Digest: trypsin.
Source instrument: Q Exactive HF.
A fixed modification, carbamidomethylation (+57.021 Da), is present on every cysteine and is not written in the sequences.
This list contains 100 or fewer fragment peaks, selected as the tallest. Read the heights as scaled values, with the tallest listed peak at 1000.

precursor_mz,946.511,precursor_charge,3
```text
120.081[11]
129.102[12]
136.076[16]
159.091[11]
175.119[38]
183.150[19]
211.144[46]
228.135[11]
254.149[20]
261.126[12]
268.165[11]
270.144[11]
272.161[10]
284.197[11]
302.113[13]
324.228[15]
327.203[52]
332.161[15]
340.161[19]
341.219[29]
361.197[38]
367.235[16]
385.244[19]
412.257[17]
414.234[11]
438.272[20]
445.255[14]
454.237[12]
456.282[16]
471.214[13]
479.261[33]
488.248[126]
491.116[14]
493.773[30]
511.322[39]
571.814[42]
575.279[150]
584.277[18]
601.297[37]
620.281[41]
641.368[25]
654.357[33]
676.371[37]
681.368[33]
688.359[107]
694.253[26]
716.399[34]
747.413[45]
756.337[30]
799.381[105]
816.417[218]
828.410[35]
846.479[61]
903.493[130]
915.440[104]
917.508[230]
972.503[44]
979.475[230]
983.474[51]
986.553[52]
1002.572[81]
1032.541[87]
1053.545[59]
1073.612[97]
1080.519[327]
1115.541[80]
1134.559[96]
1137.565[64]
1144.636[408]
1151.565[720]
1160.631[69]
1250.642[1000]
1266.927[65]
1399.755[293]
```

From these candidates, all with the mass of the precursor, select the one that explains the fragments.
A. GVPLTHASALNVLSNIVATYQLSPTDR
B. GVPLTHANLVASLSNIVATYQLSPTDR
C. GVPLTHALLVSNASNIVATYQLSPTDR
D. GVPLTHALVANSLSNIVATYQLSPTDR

B

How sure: confident
Peak identities: 129.10 = a2, 136.08 = immonium Y, 175.12 = y1, 183.15 = PL-CO internal, 211.14 = PL internal, 228.14 = NL internal, 254.15 = b3, 272.16 = ASL internal, 284.20 = LVA internal, 327.20 = NLV internal, 367.24 = b4, 385.24 = IVAT internal, 414.23 = SNIV internal, 471.21 = y4-NH3, 488.25 = y4, 571.81 = b12-H2O^2+, 575.28 = y5, 676.37 = b7, 688.36 = y6, 799.38 = y7-NH3, 816.42 = y7, 903.49 = b9, 979.48 = y8, 1002.57 = b10, 1073.61 = b11, 1080.52 = y9, 1134.56 = y10-NH3, 1151.57 = y10, 1160.63 = b12, 1250.64 = y11